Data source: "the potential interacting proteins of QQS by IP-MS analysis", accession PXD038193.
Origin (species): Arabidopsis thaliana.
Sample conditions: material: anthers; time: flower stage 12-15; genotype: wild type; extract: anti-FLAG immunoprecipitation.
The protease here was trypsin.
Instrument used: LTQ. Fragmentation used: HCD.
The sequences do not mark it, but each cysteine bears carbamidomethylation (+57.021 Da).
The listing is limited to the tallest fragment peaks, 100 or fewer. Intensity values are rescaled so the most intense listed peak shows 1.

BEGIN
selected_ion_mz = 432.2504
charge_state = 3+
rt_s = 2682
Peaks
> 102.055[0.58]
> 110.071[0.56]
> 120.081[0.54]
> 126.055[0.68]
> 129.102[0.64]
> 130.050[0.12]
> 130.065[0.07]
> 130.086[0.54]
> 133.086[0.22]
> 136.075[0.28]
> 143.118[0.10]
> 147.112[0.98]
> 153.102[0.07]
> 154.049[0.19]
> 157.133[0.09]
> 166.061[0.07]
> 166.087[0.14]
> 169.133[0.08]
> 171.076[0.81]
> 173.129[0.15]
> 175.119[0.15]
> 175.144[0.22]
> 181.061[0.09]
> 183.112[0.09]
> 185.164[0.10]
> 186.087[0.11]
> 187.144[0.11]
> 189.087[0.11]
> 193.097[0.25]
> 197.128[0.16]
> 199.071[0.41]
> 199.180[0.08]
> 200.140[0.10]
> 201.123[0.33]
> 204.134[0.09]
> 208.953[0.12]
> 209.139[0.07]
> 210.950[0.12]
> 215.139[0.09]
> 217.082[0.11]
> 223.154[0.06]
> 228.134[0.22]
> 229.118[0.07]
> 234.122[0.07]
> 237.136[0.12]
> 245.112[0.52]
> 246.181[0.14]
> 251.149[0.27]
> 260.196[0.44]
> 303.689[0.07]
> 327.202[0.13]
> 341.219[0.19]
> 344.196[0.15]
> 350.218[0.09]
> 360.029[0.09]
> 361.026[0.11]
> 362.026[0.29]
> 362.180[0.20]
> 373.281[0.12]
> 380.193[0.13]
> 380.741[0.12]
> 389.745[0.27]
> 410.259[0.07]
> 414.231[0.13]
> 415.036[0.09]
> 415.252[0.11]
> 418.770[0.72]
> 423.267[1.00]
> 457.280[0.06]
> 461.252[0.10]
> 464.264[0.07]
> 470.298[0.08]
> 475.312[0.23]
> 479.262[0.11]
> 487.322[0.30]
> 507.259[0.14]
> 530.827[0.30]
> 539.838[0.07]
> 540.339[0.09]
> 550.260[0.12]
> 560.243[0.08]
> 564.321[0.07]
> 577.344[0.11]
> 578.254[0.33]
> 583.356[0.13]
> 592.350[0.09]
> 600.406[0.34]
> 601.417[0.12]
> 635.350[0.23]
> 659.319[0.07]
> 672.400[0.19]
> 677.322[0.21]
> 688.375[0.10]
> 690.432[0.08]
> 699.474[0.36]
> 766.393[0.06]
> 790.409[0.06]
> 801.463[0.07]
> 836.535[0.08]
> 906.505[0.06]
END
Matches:
  ESELHVLNLLK | high, 99%
Modifications: none
Elemental formula: C58H99N15O18
Monoisotopic mass: 1293.7293 Da
Cleavages seen: 10 of 10
Neutral mass: 1293.729 Da
Order not fixed by the main ion series: none
Fragment matches: 102.06 a1 | 110.07 imm(H) | 129.10 y1-18 | 130.09 y1-17 | 147.11 y1 | 187.14 y3^2+ | 189.09 a2 | 199.07 b2-18 | 217.08 b2 | 260.20 y2 | 327.20 internal-VLN | 341.22 internal-LNL | 350.22 internal-LHV | 362.18 internal-ELH-18 | 373.28 y3 | 380.19 internal-ELH | 410.26 y7-17^2+ | 418.77 y7^2+ | 464.26 internal-HVLN | 470.30 y4-17 | 475.31 y8^2+ | 479.26 internal-ELHV | 487.32 y4 | 530.83 y9-18^2+ | 539.84 y9^2+ | 540.34 y9^2+ isotope | 578.25 b5-18 | 583.36 y10^2+ | 600.41 y5 | 677.32 b6-18 | 699.47 y6 | 790.41 b7-18 | 836.54 y7